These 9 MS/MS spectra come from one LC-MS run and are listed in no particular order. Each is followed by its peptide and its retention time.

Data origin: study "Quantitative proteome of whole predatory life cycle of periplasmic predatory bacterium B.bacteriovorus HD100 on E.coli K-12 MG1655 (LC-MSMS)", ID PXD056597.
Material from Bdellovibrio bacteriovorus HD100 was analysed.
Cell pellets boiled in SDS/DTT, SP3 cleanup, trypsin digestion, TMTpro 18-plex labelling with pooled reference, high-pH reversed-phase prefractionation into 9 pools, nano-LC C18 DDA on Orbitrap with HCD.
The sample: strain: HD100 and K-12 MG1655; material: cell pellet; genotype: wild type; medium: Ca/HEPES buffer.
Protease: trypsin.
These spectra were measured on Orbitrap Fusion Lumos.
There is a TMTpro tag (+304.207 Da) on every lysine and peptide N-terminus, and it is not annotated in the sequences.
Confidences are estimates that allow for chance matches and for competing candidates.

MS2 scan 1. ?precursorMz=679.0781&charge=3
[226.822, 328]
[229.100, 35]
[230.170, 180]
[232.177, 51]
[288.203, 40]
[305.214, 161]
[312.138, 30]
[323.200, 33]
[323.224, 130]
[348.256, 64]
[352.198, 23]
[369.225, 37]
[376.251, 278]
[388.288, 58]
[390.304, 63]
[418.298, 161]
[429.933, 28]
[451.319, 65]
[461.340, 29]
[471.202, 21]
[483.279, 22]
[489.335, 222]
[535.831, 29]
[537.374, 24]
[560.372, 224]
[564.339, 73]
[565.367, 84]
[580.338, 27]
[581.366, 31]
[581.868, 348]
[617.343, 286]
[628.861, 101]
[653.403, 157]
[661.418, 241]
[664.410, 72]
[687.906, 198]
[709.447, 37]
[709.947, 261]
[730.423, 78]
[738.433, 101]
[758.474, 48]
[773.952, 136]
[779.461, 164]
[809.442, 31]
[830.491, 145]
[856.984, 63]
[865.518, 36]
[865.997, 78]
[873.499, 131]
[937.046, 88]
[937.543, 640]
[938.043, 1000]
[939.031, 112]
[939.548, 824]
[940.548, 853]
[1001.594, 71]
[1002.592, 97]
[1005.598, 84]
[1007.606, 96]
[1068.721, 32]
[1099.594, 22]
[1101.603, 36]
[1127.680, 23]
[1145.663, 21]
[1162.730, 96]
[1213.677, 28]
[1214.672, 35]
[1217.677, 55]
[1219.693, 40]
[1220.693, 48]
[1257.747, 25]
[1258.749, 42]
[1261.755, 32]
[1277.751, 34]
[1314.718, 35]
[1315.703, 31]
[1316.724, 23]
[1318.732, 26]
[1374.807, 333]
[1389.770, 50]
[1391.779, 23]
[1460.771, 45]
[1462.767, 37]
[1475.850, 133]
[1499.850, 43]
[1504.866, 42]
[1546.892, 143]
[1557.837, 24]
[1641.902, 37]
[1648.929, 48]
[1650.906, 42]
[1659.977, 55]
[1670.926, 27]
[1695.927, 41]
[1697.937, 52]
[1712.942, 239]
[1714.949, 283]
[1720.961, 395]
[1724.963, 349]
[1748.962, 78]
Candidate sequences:
  AIATPDKLPMTIR	0.99
Identified fragments: y2 = 288.203, intact tag = 305.214, a1 = 348.256, b1 = 376.251, a2 = 461.340, b2 = 489.335, b3 = 560.372, y7++ = 581.868, y5 = 617.343, b7++ = 653.403, b4 = 661.418, y9++ = 687.906, b8++ = 709.947, y6 = 730.423, y10++ = 738.433, b5 = 758.474, y11++ = 773.952, y12++ = 830.491, b11-H2O++ = 865.518, b11-NH3++ = 865.997, b6 = 873.499, y7 = 1162.730, y8 = 1277.751, y9 = 1374.807, y10 = 1475.850, y11 = 1546.892, y12 = 1659.977
RT (min): 69.6

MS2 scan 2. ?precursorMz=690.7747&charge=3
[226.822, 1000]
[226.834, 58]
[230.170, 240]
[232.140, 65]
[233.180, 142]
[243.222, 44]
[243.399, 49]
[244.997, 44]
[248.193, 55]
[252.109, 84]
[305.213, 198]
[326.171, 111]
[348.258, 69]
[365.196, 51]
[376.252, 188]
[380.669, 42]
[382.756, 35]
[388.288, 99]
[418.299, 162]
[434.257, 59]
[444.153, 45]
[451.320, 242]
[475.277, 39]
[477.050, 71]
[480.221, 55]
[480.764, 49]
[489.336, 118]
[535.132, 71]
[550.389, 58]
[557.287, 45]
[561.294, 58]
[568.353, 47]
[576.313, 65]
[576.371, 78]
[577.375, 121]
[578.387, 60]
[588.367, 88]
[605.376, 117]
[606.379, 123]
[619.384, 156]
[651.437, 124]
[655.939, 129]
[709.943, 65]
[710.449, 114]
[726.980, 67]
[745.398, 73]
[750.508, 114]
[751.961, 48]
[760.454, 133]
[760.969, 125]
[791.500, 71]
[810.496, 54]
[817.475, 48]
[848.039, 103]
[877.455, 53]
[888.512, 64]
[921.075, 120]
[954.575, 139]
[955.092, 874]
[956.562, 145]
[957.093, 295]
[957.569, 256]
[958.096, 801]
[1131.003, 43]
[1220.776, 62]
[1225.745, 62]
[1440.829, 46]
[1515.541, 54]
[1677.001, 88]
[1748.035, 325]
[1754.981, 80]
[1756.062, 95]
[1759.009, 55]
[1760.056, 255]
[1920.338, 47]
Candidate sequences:
  ALEAAGAKVTVK	0.99
Identified fragments: intact tag = 305.213, a1 = 348.258, b1 = 376.252, y1 = 451.320, b2 = 489.336, y2 = 550.389, y3 = 651.437, y7++ = 655.939, b9++ = 710.449, y9++ = 726.980, y4 = 750.508, b10-H2O++ = 751.961, b5 = 760.454, b10++ = 760.969, y10++ = 791.500, b11++ = 810.496, b6 = 817.475, y11++ = 848.039, b7 = 888.512
RT (min): 61.7

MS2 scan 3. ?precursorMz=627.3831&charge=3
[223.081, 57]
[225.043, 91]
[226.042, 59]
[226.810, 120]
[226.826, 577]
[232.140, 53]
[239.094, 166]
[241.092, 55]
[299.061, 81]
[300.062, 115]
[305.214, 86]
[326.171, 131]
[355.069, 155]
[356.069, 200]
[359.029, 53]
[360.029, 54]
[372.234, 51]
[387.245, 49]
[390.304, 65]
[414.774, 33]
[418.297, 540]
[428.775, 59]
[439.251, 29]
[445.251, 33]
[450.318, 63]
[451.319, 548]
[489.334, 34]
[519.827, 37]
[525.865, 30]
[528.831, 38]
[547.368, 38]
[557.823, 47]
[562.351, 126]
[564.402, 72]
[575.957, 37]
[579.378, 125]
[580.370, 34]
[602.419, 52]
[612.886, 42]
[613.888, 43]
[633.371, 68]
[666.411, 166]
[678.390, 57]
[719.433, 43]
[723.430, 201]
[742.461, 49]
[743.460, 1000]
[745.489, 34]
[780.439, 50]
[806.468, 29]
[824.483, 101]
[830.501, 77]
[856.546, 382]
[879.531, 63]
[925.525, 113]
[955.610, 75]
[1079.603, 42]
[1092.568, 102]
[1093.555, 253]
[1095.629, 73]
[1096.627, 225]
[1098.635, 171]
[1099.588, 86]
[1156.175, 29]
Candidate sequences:
  IPLDIVTTGSQK	0.99
Identified fragments: intact tag = 305.214, int(PLD) = 326.171, a1 = 390.304, b1 = 418.297, int(PLDI) = 439.251, y1 = 451.319, y2-NH3 = 562.351, y2 = 579.378, y3 = 666.411, y4 = 723.430, b4 = 743.460, y5-H2O = 806.468, y5 = 824.483, b5 = 856.546, y6 = 925.525, b6 = 955.610
RT (min): 79.8

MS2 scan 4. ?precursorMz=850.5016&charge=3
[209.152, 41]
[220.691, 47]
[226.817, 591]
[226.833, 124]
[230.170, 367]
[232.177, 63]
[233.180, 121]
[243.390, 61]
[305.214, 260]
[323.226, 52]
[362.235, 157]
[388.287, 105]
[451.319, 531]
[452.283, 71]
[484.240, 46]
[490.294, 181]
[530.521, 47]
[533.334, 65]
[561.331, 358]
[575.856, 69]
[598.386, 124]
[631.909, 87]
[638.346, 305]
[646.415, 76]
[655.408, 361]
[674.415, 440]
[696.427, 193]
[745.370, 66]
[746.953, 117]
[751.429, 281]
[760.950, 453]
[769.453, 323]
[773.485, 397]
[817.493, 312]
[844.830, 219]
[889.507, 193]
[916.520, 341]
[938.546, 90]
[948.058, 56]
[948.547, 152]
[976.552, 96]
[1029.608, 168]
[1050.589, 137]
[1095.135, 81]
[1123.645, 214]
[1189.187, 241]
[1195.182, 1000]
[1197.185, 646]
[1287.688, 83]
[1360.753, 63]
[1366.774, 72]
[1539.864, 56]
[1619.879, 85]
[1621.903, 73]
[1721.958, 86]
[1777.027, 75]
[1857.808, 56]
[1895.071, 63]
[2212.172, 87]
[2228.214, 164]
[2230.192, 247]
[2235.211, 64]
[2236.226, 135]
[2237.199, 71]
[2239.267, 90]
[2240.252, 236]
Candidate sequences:
  GQALVGKEEIFNGFK	0.99
Identified fragments: intact tag = 305.214, b1 = 362.235, y1 = 451.319, b2 = 490.294, a3 = 533.334, b3 = 561.331, y2 = 598.386, b7++ = 631.909, y3 = 655.408, b4 = 674.415, b8++ = 696.427, b9++ = 760.950, y4 = 769.453, b5 = 773.485, b10++ = 817.493, p-NH3+++ = 844.830, y5 = 916.520, y11++ = 938.546, b12++ = 948.058, b13++ = 976.552, y6 = 1029.608, y8 = 1287.688, y10 = 1777.027, b12 = 1895.071
RT (min): 79.0

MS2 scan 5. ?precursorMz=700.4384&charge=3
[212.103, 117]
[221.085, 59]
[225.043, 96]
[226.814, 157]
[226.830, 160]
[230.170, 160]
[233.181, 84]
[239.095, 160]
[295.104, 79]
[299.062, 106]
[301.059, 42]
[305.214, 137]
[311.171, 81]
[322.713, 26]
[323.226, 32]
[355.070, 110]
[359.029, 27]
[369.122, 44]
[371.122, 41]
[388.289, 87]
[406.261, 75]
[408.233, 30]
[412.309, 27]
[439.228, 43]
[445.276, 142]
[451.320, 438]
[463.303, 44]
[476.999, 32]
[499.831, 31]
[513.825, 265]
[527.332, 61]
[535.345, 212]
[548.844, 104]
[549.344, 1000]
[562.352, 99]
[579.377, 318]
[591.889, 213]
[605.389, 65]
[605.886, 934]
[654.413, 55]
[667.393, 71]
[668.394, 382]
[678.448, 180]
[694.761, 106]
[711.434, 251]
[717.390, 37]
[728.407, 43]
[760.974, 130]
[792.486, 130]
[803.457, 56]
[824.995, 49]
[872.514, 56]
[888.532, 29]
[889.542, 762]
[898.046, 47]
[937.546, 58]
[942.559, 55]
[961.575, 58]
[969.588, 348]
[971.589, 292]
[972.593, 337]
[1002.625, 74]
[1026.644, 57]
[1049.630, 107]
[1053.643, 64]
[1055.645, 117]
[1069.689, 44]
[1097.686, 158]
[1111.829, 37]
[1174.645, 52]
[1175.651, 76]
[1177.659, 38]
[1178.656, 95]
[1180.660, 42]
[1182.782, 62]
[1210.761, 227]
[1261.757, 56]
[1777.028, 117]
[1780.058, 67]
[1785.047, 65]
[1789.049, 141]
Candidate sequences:
  TKSTALPNVQK	0.99
Identified fragments: int(PN) = 212.103, intact tag = 305.214, int(PNV) = 311.171, b1 = 406.261, int(PNVQ) = 439.228, y5++ = 445.276, y1 = 451.320, b3++ = 463.303, b4++ = 513.825, b5++ = 549.344, y2-NH3 = 562.352, y2 = 579.377, b6++ = 605.886, b7++ = 654.413, y3 = 678.448, p-NH3+++ = 694.761, b8++ = 711.434, b9++ = 760.974, y4 = 792.486, b10++ = 824.995, y5-NH3 = 872.514, y5 = 889.542, y6 = 1002.625, b4 = 1026.644, a5 = 1069.689, b5 = 1097.686, b6 = 1210.761
RT (min): 52.9

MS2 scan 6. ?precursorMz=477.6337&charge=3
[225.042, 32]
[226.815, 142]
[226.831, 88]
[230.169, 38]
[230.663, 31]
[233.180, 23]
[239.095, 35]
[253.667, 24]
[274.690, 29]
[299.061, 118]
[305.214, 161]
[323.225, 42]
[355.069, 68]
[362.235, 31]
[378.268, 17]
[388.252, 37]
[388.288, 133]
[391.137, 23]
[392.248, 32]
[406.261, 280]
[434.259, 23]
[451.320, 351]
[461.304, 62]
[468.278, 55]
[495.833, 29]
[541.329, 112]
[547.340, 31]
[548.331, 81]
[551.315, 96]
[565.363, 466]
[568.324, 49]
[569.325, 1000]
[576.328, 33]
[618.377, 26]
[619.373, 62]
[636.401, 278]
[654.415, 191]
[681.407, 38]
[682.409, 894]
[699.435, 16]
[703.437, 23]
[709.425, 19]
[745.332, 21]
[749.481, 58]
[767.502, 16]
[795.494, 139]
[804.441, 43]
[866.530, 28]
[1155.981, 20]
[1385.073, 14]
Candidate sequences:
  TYILANK	0.99
Identified fragments: intact tag = 305.214, a1 = 378.268, b1 = 406.261, y1 = 451.320, a2 = 541.329, y2-NH3 = 548.331, b2-H2O = 551.315, y2 = 565.363, b2 = 569.325, y3-NH3 = 619.373, y3 = 636.401, a3 = 654.415, b3 = 682.409, y4 = 749.481, a4 = 767.502, b4 = 795.494, b5 = 866.530
RT (min): 61.9

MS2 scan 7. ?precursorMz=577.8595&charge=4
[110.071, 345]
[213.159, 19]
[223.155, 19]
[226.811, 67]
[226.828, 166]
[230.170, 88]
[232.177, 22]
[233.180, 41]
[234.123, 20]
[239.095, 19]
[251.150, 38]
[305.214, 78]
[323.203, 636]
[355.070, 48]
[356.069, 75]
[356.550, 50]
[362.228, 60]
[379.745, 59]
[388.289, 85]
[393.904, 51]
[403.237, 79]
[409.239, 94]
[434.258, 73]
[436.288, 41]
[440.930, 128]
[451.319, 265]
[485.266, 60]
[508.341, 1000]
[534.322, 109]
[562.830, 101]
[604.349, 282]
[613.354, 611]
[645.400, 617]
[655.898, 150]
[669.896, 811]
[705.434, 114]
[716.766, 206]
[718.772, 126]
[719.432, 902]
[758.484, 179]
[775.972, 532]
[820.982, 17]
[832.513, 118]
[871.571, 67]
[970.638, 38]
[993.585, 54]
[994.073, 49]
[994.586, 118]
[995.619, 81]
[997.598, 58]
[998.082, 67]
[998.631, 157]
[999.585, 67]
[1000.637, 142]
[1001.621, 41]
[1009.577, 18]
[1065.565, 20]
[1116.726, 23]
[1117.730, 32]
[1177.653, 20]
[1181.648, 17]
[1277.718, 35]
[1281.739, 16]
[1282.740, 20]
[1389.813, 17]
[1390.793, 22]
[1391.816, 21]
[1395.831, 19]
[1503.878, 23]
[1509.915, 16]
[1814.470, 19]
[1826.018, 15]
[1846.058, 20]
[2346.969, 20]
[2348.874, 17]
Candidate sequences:
  ESNKGTIVLLHGK	0.99
Identified fragments: imm. H = 110.071, int(IV) = 213.159, int(LH-CO) = 223.155, int(LH) = 251.150, intact tag = 305.214, y3++ = 323.203, y4++ = 379.745, b1 = 434.258, y5++ = 436.288, y1 = 451.319, y2 = 508.341, b4++ = 534.322, b5++ = 562.830, b6-H2O++ = 604.349, b6++ = 613.354, y3 = 645.400, b7++ = 669.896, b8++ = 719.432, y4 = 758.484, b9++ = 775.972, b10++ = 832.513, y5 = 871.571, y6 = 970.638
RT (min): 57.9

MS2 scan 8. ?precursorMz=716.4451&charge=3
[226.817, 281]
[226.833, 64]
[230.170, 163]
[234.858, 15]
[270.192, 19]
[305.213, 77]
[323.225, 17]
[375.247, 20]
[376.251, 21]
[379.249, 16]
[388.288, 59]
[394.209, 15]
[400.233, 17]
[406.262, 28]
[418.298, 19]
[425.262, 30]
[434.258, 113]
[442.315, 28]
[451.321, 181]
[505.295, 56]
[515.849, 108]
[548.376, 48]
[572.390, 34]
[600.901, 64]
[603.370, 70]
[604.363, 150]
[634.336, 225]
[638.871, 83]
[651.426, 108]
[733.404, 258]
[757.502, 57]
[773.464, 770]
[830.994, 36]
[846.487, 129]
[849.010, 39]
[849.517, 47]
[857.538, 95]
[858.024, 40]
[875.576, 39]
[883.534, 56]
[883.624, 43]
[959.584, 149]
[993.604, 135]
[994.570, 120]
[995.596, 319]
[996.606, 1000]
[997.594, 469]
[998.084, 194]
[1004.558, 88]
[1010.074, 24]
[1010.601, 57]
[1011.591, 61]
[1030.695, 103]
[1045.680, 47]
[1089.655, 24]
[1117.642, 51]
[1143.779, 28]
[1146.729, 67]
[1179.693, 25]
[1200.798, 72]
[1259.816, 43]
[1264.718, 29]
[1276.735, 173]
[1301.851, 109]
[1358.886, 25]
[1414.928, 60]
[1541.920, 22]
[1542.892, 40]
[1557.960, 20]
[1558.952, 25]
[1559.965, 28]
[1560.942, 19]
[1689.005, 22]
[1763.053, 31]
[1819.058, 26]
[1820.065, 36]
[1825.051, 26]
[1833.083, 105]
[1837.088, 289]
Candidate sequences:
  EAEVITGIFKK	0.99
Identified fragments: intact tag = 305.213, a1 = 406.262, b1 = 434.258, y2++ = 442.315, y1 = 451.321, b2 = 505.295, y3++ = 515.849, y4++ = 572.390, y5++ = 600.901, b3 = 634.336, y6++ = 651.426, b4 = 733.404, y8++ = 757.502, b5 = 846.487, b10++ = 849.010, b10++ iso1 = 849.517, y10++ = 857.538, y2 = 883.624, b7 = 1004.558, y3 = 1030.695, a8 = 1089.655, b8 = 1117.642, y4 = 1143.779, y5 = 1200.798, b9 = 1264.718, y6 = 1301.851, y7 = 1414.928
Likely co-fragmented peptide: ALDIRPPAQPLALVSGAR, 3+, precursor 717.10. Ions: b3 = 604.363, y9 = 883.534, y10 = 1011.591, y12 = 1179.693, y13 = 1276.735
RT (min): 78.6

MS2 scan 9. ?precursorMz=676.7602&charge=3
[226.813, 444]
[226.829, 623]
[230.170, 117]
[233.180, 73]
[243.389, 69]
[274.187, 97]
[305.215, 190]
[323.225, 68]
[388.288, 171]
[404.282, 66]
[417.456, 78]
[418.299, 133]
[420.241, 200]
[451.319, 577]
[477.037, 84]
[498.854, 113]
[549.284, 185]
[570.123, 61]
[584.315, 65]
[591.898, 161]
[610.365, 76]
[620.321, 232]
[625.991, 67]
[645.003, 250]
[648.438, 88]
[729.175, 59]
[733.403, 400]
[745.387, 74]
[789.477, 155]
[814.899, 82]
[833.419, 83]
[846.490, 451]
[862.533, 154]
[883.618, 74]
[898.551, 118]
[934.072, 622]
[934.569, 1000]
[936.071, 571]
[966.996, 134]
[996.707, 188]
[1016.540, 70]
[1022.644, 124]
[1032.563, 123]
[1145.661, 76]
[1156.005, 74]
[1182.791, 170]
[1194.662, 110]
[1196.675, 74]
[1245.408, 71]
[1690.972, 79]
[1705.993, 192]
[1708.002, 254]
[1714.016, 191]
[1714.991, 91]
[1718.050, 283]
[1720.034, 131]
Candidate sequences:
  DEALLWLKK	0.99
Identified fragments: intact tag = 305.215, b1 = 420.241, y1 = 451.319, y3++ = 498.854, b2 = 549.284, y4++ = 591.898, b3 = 620.321, y5++ = 648.438, b4 = 733.403, b8++ = 789.477, b5 = 846.490, y2 = 883.618, y3 = 996.707, b6 = 1032.563, b7 = 1145.661, y4 = 1182.791
RT (min): 81.3